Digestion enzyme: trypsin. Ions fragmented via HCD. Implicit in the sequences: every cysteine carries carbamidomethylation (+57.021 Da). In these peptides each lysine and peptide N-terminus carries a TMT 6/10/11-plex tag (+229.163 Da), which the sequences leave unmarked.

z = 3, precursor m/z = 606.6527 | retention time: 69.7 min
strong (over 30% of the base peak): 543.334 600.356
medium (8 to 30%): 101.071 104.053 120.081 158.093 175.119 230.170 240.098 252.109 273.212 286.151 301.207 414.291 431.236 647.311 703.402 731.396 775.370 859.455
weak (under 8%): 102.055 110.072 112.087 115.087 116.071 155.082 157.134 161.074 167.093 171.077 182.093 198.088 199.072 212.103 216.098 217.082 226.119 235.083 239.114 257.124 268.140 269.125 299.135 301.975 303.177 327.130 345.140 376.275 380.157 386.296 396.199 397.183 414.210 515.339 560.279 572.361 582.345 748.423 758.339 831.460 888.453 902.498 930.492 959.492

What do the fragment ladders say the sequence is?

The precursor, m/z 606.6527 with charge state 3+, has neutral mass 1816.936 Da.

y series, C-terminal end first, starting from the mass of water plus a proton (19.018):
y1 175.119: +156.101 = R
y2 303.177: +128.058 = Q
y3 431.236: +128.059 = Q
y4 560.279: +129.043 = E
y5 647.311: +87.032 = S
y6 775.370: +128.059 = Q
y7 888.453: +113.083 = L/I
y8 959.492: +71.039 = A
Step from the final y ion to the whole peptide (MH+): 858.45 = a stretch that the mass alone does not identify

With a proton (1.007) as the starting point, the b ladder from the N-terminus reads:
b1 301.207: +300.200 = A with the terminal +229.16
b2 414.291: +113.084 = L/I
b3 543.334: +129.043 = E
b4 600.356: +57.022 = G
b5 731.396: +131.040 = M
b6 859.455: +128.059 = Q
b7 930.492: +71.037 = A

Calculated mass 1816.930 Da; matched peptide ALEGMQAIQSEQQR. The mass differences alone cannot distinguish L from I.

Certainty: confident, 99%
Ion assignments: 101.071 is imm(Q), 102.055 is imm(E), 104.053 is imm(M), 112.087 is imm(R-NH3), 158.093 is y1-NH3, 175.119 is y1, 198.088 is internal QS-H2O, 199.072 is internal SE-H2O, 216.098 is internal QS, 217.082 is internal SE, 230.170 is tag ion, 257.124 is internal QQ, 273.212 is a1, 286.151 is y2-NH3, 301.207 is b1, 303.177 is y2, 327.130 is internal QSE-H2O, 345.140 is internal QSE, 386.296 is a2, 414.210 is y3-NH3, 414.291 is b2, 431.236 is y3, 515.339 is a3, 543.334 is b3, 560.279 is y4, 572.361 is a4, 582.345 is b4-H2O, 600.356 is b4, 647.311 is y5, 703.402 is a5, 731.396 is b5, 758.339 is y6-NH3, 775.370 is y6, 831.460 is a6, 859.455 is b6, 888.453 is y7, 902.498 is a7, 930.492 is b7, 959.492 is y8